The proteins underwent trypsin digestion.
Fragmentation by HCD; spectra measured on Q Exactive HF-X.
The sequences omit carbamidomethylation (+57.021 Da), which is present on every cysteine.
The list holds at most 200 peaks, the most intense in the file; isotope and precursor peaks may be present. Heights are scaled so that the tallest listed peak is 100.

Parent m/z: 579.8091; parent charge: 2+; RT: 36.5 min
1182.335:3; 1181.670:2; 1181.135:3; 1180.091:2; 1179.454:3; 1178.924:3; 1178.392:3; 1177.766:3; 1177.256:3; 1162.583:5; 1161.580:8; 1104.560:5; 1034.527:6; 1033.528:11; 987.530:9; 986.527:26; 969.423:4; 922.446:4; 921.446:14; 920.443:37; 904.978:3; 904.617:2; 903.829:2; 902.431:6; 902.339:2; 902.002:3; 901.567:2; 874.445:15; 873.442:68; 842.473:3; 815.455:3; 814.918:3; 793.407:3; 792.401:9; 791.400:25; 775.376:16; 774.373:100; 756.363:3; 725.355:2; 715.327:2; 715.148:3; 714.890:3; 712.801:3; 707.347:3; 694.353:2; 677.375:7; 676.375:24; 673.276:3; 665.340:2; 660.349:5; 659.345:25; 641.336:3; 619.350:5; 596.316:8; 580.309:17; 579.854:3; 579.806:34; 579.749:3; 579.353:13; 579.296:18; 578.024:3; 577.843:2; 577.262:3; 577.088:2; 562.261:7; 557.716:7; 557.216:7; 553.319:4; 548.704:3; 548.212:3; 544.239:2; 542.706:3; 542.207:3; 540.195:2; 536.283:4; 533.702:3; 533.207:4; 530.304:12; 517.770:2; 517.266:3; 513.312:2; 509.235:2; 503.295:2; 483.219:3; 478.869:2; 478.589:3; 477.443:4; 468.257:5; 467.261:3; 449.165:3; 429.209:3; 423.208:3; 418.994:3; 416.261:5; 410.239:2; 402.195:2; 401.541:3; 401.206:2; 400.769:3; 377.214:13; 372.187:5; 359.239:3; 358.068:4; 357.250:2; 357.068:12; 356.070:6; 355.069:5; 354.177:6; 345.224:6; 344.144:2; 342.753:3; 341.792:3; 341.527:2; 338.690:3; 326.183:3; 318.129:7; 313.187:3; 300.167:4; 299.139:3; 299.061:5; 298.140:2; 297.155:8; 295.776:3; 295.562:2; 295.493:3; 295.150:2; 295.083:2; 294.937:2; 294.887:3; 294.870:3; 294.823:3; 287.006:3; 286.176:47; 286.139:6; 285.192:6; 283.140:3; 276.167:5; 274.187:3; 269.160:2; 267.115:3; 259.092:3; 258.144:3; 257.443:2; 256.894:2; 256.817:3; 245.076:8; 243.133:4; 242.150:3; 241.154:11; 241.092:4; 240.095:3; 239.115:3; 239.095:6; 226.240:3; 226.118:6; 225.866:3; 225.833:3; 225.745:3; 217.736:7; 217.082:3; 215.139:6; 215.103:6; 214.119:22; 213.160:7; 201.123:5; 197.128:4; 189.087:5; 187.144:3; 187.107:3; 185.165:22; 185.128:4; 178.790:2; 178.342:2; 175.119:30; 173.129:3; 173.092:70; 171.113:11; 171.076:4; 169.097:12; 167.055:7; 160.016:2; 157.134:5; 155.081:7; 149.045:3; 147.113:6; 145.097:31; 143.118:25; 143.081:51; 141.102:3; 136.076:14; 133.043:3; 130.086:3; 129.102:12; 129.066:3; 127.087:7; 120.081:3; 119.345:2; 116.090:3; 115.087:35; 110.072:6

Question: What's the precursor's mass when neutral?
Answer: Neutral mass: 1157.604 Da; formula: (m/z − 1.00728) × 2.

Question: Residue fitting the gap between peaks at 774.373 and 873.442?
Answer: The distance between the peaks is 99.069, which fits the residue mass of valine (V), 99.068.

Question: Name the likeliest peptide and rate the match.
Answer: TALVDENAAVR
Probability: 0.99
Other candidates: none found

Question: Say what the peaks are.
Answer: 145.10 = a2, 155.08 = b2-18, 173.09 = b2, 175.12 = y1, 242.15 = int(AAV), 274.19 = y2, 286.18 = b3, 344.14 = int(VDE), 345.22 = y3, 416.26 = y4, 530.30 = y5, 579.81 = prec(2+), 580.31 = prec(2+) M+1, 641.34 = y6-18, 659.35 = y6, 660.35 = y6 M+1, 756.36 = y7-18, 774.37 = y7, 775.38 = y7 M+1, 873.44 = y8, 874.45 = y8 M+1, 986.53 = y9, 987.53 = y9 M+1

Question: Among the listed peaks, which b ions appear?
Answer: b2 and b3.